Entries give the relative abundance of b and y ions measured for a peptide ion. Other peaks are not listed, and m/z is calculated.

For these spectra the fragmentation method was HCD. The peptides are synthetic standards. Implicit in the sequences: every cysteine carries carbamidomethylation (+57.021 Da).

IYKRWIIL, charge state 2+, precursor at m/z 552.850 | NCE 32
> 991.6088: 50.5 "y7"
> 973.5982: 13.2 "b7"
> 860.5141: 100.0 "b6"
> 828.5454: 67.0 "y6"
> 747.4301: 48.3 "b5"
> 700.4504: 15.4 "y5"
> 561.3508: 9.9 "b4"
> 496.3080: 36.3 "y7^2+"
> 487.3027: 34.1 "b7^2+"
> 430.7607: 40.6 "b6^2+"
> 277.1547: 13.2 "b2"
> 245.1860: 29.7 "y2"
> 132.1019: 11.0 "y1"

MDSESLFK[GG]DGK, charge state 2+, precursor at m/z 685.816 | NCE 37
> 1239.5852: 15.0 "y10"
> 1124.5582: 22.0 "y9"
> 1052.4717: 6.0 "b8"
> 1037.5262: 13.0 "y8"
> 908.4836: 69.0 "y7"
> 821.4516: 32.0 "y6"
> 708.3675: 100.0 "y5"
> 561.2991: 95.0 "y4"
> 550.1813: 4.0 "b5"
> 463.1493: 4.0 "b4"
> 334.1067: 30.0 "b3"
> 319.1612: 53.0 "y3"
> 247.0747: 78.0 "b2"
> 204.1343: 38.0 "y2"
> 147.1128: 16.0 "y1"

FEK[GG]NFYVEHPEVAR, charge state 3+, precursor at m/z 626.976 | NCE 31
> 1246.6215: 7.0 "y10"
> 1171.5419: 3.0 "b8"
> 1099.5531: 12.0 "y9"
> 943.4308: 4.0 "b6"
> 936.4897: 19.0 "y8"
> 866.4261: 8.0 "y13^2+"
> 837.4213: 28.0 "y7"
> 801.9048: 38.0 "y12^2+"
> 780.3675: 2.0 "b5"
> 708.3787: 25.0 "y6"
> 680.8359: 40.0 "y11^2+"
> 654.8040: 3.0 "b9^2+"
> 633.2991: 2.0 "b4"
> 623.8144: 25.0 "y10^2+"
> 571.3198: 100.0 "y5"
> 550.2802: 25.0 "y9^2+"
> 519.2562: 14.0 "b3"
> 474.2671: 5.0 "y4"
> 468.7485: 11.0 "y8^2+"
> 419.2143: 7.0 "y7^2+"
> 354.6930: 16.0 "y6^2+"
> 345.2245: 4.0 "y3"
> 286.1635: 13.0 "y5^2+"
> 277.1183: 16.0 "b2"
> 246.1561: 3.0 "y2"
> 175.1190: 5.0 "y1"

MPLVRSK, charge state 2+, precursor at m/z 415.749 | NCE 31
> 699.4512: 81.0 "y6"
> 602.3984: 48.0 "y5"
> 489.3144: 29.0 "y4"
> 390.2459: 4.0 "y3"
> 350.2292: 100.0 "y6^2+"
> 342.1846: 4.0 "b3"
> 301.7029: 3.0 "y5^2+"
> 229.1005: 3.0 "b2"

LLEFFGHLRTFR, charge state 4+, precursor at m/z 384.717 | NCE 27
> 655.3436: 45.0 "y10^2+"
> 590.8223: 100.0 "y9^2+"
> 517.2881: 84.0 "y8^2+"
> 474.9262: 1.0 "y11^3+"
> 443.7539: 70.0 "y7^2+"
> 423.2350: 2.0 "y3"
> 415.2432: 11.0 "y6^2+"
> 394.2173: 5.0 "y9^3+"
> 356.2180: 1.0 "b3"
> 346.7137: 10.0 "y5^2+"
> 345.1945: 13.0 "y8^3+"
> 296.1717: 2.0 "y7^3+"
> 290.1717: 2.0 "y4^2+"
> 277.1646: 4.0 "y6^3+"
> 227.1754: 7.0 "b2"
> 175.1190: 5.0 "y1"

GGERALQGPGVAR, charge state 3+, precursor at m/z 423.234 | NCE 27
> 769.3951: 29.0 "b8"
> 712.3737: 25.0 "b7"
> 684.3787: 14.0 "y7"
> 584.3151: 38.0 "b6"
> 577.3254: 4.0 "y11^2+"
> 556.3202: 100.0 "y6"
> 512.8041: 2.0 "y10^2+"
> 499.2987: 62.0 "y5"
> 471.2310: 12.0 "b5"
> 402.2459: 57.0 "y4"
> 400.1939: 7.0 "b4"
> 385.2012: 5.0 "b8^2+"
> 356.6905: 5.0 "b7^2+"
> 345.2245: 9.0 "y3"
> 342.6930: 3.0 "y7^2+"
> 292.6612: 10.0 "b6^2+"
> 278.6637: 78.0 "y6^2+"
> 250.1530: 62.0 "y5^2+"
> 246.1561: 12.0 "y2"
> 175.1190: 7.0 "y1"
> 115.0502: 2.0 "b2"

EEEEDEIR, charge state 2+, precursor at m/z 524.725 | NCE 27
> 790.3577: 100.0 "y6"
> 661.3151: 86.0 "y5"
> 532.2725: 94.0 "y4"
> 417.2456: 42.0 "y3"
> 288.2030: 59.0 "y2"
> 259.0925: 44.0 "b2"
> 175.1190: 91.0 "y1"

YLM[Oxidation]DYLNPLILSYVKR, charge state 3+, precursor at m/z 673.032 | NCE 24
> 1088.6826: 6.9 "y9"
> 929.4073: 6.9 "b7"
> 927.5133: 3.4 "y15^2+"
> 878.5458: 10.3 "y7"
> 870.9713: 100.0 "y14^2+"
> 797.4536: 41.4 "y13^2+"
> 765.4617: 17.2 "y6"
> 739.9401: 13.8 "y12^2+"
> 702.2803: 3.4 "b5"
> 658.4084: 24.1 "y11^2+"
> 652.3777: 20.7 "y5"
> 601.8664: 10.3 "y10^2+"
> 544.8450: 13.8 "y9^2+"
> 539.2170: 6.9 "b4"
> 424.1901: 6.9 "b3"
> 277.1547: 31.0 "b2"

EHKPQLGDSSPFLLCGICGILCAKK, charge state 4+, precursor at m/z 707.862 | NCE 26
> 1279.6320: 14.3 "y11"
> 1119.6013: 21.4 "y10"
> 1105.5403: 7.1 "b20^2+"
> 1079.5116: 7.1 "b10"
> 1062.5798: 7.1 "y9"
> 1048.5205: 17.9 "y19^2+"
> 1020.0098: 7.1 "y18^2+"
> 962.4963: 17.9 "y17^2+"
> 949.4958: 53.6 "y8"
> 940.4722: 17.9 "b17^2+"
> 918.9803: 10.7 "y16^2+"
> 905.4476: 7.1 "b8"
> 883.9302: 28.6 "b16^2+"
> 875.4643: 100.0 "y15^2+"
> 854.7795: 21.4 "y23^3+"
> 826.9379: 17.9 "y14^2+"
> 789.4651: 32.2 "y7"
> 775.4041: 35.7 "b14^2+"
> 753.4037: 25.0 "y13^2+"
> 718.8621: 50.0 "b13^2+"
> 699.3494: 28.6 "y19^3+"
> 696.8616: 25.0 "y12^2+"
> 680.3423: 14.3 "y18^3+"
> 662.3200: 32.2 "b12^2+"
> 640.3196: 32.2 "y11^2+"
> 619.3596: 25.0 "y5"
> 583.9786: 35.7 "y15^3+"
> 560.3043: 10.7 "y10^2+"
> 540.2595: 10.7 "b10^2+"
> 531.7936: 3.6 "y9^2+"
> 506.2755: 14.3 "y4"
> 479.5771: 7.1 "b13^3+"
> 475.2515: 10.7 "y8^2+"
> 453.2274: 7.1 "b8^2+"
> 395.2362: 7.1 "y7^2+"
> 267.1088: 14.3 "b2"
> 147.1128: 21.4 "y1"